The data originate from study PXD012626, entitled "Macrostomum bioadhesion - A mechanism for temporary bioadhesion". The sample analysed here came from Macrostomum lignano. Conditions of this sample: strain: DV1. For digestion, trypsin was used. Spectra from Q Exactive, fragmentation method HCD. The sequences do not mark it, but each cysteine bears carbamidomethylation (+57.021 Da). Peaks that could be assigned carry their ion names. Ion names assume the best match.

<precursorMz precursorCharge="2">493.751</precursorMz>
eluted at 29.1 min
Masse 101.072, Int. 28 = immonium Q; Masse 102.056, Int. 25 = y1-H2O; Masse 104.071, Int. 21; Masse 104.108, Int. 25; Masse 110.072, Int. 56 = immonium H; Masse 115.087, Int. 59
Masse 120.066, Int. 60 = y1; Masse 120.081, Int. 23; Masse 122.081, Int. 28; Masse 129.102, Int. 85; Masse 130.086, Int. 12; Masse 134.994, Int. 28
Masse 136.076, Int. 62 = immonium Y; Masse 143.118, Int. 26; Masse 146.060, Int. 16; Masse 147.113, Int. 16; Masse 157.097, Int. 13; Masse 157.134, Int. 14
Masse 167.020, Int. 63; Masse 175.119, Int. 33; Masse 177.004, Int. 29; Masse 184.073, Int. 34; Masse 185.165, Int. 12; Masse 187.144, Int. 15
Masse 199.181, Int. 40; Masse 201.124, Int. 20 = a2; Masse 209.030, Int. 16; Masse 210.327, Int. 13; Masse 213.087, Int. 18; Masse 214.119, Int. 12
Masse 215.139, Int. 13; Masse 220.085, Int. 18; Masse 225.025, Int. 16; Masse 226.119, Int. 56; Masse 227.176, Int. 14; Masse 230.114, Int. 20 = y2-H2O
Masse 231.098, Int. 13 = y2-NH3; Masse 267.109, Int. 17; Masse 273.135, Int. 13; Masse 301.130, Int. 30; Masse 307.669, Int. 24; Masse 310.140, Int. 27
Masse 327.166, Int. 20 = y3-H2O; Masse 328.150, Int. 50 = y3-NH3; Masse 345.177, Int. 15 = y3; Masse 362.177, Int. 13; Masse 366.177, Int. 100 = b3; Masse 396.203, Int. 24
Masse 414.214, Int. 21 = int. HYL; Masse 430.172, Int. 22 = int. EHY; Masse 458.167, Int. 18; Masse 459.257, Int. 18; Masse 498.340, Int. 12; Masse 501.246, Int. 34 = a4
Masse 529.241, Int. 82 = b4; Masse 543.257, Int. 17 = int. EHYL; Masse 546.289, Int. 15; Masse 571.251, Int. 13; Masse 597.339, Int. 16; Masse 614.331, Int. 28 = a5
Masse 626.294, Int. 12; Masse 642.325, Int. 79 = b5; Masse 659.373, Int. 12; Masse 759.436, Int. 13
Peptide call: VEHYLPQT (fairly confident)
Modifications: none
Formula: C45H67N11O14
Cleavages seen: 4 of 7
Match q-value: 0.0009
Likely also present: GVGIISPTNK, charge 2, m/z 493.29; its peaks: y1 147.113, b2 157.097, b3 214.119, y4 459.257, y5 546.289, y6 659.373